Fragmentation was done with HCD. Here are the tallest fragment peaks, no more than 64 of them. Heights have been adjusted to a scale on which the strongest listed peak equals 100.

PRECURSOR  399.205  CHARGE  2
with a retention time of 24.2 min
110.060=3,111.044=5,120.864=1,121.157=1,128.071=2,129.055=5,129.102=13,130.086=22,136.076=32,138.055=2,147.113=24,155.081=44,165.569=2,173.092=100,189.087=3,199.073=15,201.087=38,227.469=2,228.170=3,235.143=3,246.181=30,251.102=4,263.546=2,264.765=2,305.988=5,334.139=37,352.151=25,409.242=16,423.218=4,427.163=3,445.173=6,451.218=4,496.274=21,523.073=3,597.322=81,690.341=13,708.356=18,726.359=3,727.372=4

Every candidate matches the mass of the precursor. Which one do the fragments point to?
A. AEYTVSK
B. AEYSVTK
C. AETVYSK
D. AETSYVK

Choice D (AETSYVK). Number of matched b and y ions: 4 for A, 4 for B, 5 for C and 7 for D.

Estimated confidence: confident
Peaks accounted for: y1-H2O+ 129.102 | y1-NH3+ 130.086 | Y immonium 136.076 | y1+ 147.113 | a2+ 173.092 | TS internal 189.087 | b2+ 201.087 | y2-H2O+ 228.170 | y2+ 246.181 | SY internal 251.102 | TSY-H2O internal 334.139 | TSY internal 352.151 | y3+ 409.242 | TSYV internal 451.218 | y4+ 496.274 | y5+ 597.322 | y6-H2O+ 708.356 | y6+ 726.359